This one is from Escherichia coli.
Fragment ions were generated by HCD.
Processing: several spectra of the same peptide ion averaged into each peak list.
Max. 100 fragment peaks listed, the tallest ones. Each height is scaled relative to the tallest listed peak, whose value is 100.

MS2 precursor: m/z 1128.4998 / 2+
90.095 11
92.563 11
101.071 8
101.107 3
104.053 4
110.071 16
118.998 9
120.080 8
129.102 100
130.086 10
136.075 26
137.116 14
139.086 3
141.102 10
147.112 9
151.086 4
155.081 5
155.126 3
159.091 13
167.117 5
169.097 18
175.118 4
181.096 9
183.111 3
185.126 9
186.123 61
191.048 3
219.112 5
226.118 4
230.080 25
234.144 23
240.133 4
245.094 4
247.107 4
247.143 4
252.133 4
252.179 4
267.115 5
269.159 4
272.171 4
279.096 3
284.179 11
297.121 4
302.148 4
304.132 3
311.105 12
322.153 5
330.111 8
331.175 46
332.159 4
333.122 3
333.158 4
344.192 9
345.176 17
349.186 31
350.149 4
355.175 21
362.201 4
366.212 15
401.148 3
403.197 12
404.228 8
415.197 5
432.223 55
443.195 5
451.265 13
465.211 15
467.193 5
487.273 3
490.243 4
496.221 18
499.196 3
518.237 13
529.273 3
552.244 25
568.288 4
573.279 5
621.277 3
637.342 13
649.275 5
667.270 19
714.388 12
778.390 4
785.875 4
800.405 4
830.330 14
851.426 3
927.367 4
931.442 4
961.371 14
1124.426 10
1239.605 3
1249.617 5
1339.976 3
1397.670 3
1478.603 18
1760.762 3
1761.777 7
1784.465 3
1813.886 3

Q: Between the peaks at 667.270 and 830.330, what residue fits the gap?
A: Peak-to-peak difference 163.060; matches tyrosine (Y), residue mass 163.063.

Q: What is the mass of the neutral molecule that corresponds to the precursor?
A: The m/z less the proton mass (1.00728), all multiplied by 2, is 2254.985 Da.

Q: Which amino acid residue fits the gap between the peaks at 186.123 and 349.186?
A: The gap comes to 163.063. The residue that fits is tyrosine (Y), residue mass 163.063.

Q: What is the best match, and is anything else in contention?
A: GKYM(+15.99)PGKPAWYMYDSCQSK, probability 0.99

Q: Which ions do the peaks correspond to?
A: 129.102 -> y1-H2O | 186.123 -> b2 | 432.223 -> b4-CH4SO | 331.175 -> b3-H2O | 349.186 -> b3 | 136.075 -> imm. Y | 552.244 -> y5 | 234.144 -> y2 | 355.175 -> int PAW | 667.270 -> y6 | 169.097 -> b2-NH3 | 496.221 -> b4 | 1478.603 -> y12 | 345.176 -> y3-NH3 | 465.211 -> y4 | 961.371 -> y8 | 830.330 -> y7 | 518.237 -> int PAWY | 159.091 -> imm. W | 637.342 -> int PGKPAW | 451.265 -> int PGKPA | 311.105 -> int YM(+15.99) | 714.388 -> b7-CH4SO | 130.086 -> y1-NH3 | 1124.426 -> y9 | 147.112 -> y1 | 344.192 -> y3-H2O | 101.071 -> imm. Q | 649.275 -> int PAWYM | 322.153 -> int WY-CO | 155.081 -> int PG | 362.201 -> y3 | 350.149 -> int WY | 778.390 -> b7 | 104.053 -> imm. M | 245.094 -> int M(+15.99)P | 332.159 -> b3-NH3 | 191.048 -> int SC | 279.096 -> int YD | 529.273 -> b5-CH4SO | 1760.762 -> y15 | 101.107 -> imm. K

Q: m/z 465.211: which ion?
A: m/z 465.211 is labelled y4, which refers to the last 4 residues (CQSK), charge 1+.